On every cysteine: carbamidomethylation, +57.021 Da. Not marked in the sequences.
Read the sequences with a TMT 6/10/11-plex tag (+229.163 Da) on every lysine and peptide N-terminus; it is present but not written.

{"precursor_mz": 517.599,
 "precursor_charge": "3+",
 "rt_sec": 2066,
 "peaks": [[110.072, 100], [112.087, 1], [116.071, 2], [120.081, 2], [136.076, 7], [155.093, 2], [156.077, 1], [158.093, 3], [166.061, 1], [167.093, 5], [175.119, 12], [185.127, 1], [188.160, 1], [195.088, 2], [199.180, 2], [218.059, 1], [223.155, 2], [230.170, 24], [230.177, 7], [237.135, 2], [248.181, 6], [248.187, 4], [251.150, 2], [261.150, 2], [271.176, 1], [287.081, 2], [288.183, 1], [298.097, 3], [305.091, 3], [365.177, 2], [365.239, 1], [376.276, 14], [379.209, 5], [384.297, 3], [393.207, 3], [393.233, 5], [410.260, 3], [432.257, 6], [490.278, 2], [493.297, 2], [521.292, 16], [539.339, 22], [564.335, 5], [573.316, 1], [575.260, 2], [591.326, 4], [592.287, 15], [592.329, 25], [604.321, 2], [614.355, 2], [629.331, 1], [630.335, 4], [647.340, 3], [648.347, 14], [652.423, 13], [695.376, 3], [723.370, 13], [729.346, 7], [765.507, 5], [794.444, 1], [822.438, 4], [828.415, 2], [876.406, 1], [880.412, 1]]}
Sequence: YQAMVHCGSIR
P(correct): 0.99
Chemical formula: C63[13C]4H108N19[15N]O18S2; Bonds covered: 8 of 10; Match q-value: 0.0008; Protein match: GTP-binding protein 1 (GTPBP1, O00178); Residues whose order the peaks leave open: G8-I10
Fragment ions: imm. H = 110.072 | imm. R-NH3 = 112.087 | imm. Y = 136.076 | y1-NH3 = 158.093 | y1 = 175.119 | internal-CG = 218.059 | intact tag = 230.170 | internal-VH = 237.135 | y2-NH3 = 271.176 | internal-CGS-H2O = 287.081 | internal-HC = 298.097 | internal-CGS = 305.091 | y6(2+) = 365.177 | a1 = 365.239 | b1 = 393.233 | y4 = 432.257 | a2 = 493.297 | b2 = 521.292 | a3 = 564.335 | y5-NH3 = 575.260 | y5 = 592.287 | b3 = 592.329 | a4 = 695.376 | b4 = 723.370 | y6 = 729.346 | a5 = 794.444 | b5 = 822.438 | y7 = 828.415

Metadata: The analysed material came from Homo sapiens. The sample: run type: fraction series; material: cells; fraction: 8. The protease used was trypsin. How were the spectra acquired? On Q Exactive HF, using HCD.